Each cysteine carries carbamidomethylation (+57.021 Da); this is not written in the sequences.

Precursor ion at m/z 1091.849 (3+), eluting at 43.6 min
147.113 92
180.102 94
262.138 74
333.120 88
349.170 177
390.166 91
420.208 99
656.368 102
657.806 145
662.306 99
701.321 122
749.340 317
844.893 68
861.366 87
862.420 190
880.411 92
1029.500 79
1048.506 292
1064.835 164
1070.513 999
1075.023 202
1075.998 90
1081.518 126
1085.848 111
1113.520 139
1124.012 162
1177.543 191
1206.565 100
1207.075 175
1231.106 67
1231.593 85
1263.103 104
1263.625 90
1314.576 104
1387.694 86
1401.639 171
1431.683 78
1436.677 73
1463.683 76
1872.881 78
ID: LM(ox)EVEQDQRITAEEAISHEWISGNAASDK - near certain, 99%
PTMs: oxidation on M2 | Species: Homo sapiens
What each peak is:
y1 147.113
y2 262.138
y3 349.170
b3 390.166
y4 420.208
y12(2+) 657.806
y7 662.306
y13(2+) 701.321
y8 749.340
b14(2+) 844.893
b7 861.366
y9 862.420
b15(2+) 880.411
y10 1048.506
p-CH4SO(3+) 1070.513
b9-CH4SO 1081.518
p-H2O(3+) 1085.848
b19(2+) 1113.520
y11 1177.543
b20(2+) 1206.565
y22(2+) 1207.075
b21(2+) 1263.103
y13 1401.639
b16 1872.881

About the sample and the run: Species: Homo sapiens. Digestion enzyme: trypsin. The peptide ions were fragmented by HCD.